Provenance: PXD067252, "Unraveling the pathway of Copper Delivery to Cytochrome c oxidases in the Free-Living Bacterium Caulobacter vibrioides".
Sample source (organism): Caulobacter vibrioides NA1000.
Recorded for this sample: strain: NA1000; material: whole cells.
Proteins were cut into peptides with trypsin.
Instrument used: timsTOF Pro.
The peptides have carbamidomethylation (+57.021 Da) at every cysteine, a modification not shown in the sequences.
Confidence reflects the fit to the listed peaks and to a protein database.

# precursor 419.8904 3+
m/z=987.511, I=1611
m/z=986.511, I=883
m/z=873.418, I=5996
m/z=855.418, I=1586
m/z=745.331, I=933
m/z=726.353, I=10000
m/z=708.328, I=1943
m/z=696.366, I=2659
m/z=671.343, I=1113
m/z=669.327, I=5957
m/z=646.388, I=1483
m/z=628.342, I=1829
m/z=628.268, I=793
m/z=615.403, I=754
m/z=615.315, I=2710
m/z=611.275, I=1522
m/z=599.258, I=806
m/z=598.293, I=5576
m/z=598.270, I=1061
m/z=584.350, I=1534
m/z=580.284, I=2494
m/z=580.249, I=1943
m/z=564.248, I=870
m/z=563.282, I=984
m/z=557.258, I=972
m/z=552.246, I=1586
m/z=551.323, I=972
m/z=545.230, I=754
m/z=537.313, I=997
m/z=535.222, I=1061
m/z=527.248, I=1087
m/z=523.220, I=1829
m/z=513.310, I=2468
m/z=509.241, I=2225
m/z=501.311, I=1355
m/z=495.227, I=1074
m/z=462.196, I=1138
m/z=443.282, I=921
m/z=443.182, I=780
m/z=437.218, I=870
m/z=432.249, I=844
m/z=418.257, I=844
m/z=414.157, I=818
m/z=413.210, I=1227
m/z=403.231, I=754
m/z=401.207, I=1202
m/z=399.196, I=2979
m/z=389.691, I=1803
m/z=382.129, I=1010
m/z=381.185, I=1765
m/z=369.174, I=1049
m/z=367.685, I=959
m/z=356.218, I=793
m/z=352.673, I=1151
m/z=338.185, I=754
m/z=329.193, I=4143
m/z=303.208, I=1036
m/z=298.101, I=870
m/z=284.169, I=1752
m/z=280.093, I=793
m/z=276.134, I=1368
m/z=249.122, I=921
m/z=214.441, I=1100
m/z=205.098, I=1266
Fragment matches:
ion	m/z
int(FG)	205.10
int(FGA)	276.13
y(2)	284.17
y(3)-H2O	381.19
y(3)	399.20
y(8)++	437.22
y(4)-H2O	509.24
y(4)	527.25
y(5)-H2O	580.28
y(5)	598.29
y(6)	669.33
y(7)-H2O	708.33
y(7)	726.35
y(8)-H2O	855.42
y(8)	873.42
y(9)	986.51
Leading candidate: TAVLFGAAQDHK
ID confidence: 0.99
Could also be: none in contention
Chemical formula: C56H88N16O17; Calculated mass: 1256.6513 Da; Share of listed intensity explained: 44%; Cleavages seen: 8 of 11; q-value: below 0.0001; Protein: Phosphoribosylamine--glycine ligase (purD, Q9ABD2); Protein positions: 205-216; Organism: Caulobacter vibrioides